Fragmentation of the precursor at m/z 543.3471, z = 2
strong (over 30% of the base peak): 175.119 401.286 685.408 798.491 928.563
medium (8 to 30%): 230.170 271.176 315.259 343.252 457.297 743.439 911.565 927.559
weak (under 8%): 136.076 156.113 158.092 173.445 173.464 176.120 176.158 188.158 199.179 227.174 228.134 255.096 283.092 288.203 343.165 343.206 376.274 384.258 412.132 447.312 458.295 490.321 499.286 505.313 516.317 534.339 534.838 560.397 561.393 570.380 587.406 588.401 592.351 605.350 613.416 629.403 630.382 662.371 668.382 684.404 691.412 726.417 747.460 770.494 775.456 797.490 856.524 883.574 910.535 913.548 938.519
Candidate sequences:
- (tmt)-INLDILR: about even
- (tmt)-LNLDLIR: about even
The I/L forms fit the peaks equally well.
Neutral mass: 1084.680 Da
Fragment matches (top candidate): 158.092: y1-17, 175.119: y1, 176.120: y1+i, 199.179: internal IL-28, 227.174: internal IL, 228.134: internal NL, 230.170: intact tag, 271.176: y2-17, 288.203: y2, 315.259: a1, 343.252: b1, 384.258: y3-17, 401.286: y3, 457.297: b2, 499.286: y4-17, 516.317: y4, 534.339: p-18(2+), 534.838: p-17(2+), 570.380: b3, 629.403: y5, 668.382: b4-17, 685.408: b4, 726.417: y6-17, 743.439: y6, 770.494: a5, 798.491: b5

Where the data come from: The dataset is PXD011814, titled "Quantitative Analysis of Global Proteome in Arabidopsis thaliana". Material from Arabidopsis thaliana was analysed. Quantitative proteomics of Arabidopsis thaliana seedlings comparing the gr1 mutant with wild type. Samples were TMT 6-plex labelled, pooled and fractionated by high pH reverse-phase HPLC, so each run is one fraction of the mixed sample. The sample: material: seedling. The proteins had been digested by trypsin. Setup: Q Exactive, HCD.